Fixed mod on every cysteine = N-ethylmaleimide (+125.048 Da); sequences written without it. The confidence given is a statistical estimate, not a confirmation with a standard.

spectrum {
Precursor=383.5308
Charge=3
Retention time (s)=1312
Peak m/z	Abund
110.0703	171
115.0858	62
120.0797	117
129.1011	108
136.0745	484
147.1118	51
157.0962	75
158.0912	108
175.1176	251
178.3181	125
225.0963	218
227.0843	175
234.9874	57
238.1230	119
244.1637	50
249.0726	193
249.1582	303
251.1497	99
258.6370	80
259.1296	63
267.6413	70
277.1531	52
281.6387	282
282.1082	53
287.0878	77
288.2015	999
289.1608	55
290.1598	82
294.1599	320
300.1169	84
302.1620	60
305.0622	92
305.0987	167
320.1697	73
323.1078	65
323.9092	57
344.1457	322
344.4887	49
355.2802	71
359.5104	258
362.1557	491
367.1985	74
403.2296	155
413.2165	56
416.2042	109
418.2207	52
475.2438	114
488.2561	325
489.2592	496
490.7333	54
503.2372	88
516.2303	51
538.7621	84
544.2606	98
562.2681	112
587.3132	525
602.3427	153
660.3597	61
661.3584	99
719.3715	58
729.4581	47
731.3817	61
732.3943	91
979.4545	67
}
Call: SHHLSPSDLR
Estimated probability: 0.99
Next best: n/a
PTMs: none
Chemical formula: C48H77N17O16
Mass error: -2.5 ppm
Explained intensity: 47%
Backbone bonds with an ion: 7 of 9
Assigned peaks: imm. H = 110.0703; y1-NH3 = 158.0912; y1 = 175.1176; b2 = 225.0963; b4++ = 238.1230; int(HL) = 251.1497; b5++ = 281.6387; int(PSD-H2O) = 282.1082; y2 = 288.2015; y5++ = 294.1599; int(PSD) = 300.1169; b3-H2O = 344.1457; b3 = 362.1557; y3 = 403.2296; b4 = 475.2438; b5-H2O = 544.2606; b5 = 562.2681; y5 = 587.3132

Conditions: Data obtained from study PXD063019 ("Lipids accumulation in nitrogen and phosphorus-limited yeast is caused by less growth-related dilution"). The study's record names Yarrowia lipolytica and Rhodotorula toruloides. Sample conditions: strain: IFO0880; material: cells; method: label-free data-dependent acquisition, Orbitrap Fusion Lumos. Proteins were proteolysed with trypsin. The technique used to fragment the peptides was HCD.